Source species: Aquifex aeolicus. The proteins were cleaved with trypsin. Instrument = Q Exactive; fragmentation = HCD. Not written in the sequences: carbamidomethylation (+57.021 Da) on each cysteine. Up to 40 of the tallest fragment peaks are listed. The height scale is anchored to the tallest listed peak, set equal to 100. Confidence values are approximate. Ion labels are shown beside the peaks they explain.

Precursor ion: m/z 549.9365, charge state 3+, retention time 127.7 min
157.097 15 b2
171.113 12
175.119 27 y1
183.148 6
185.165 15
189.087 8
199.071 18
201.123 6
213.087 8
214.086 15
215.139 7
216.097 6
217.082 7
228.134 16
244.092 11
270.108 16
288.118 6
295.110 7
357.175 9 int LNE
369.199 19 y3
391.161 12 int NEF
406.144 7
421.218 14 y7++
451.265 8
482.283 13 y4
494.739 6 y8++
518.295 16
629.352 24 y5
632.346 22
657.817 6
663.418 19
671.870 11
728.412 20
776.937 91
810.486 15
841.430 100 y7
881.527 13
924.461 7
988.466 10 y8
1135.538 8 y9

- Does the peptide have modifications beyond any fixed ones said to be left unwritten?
  Yes, it has oxidation on M7.

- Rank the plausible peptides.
    GVLNEFM[Oxidation]PDFLGHR (0.99)

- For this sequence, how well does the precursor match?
  The deviation from the calculated m/z of 549.9364 is +0.1 ppm.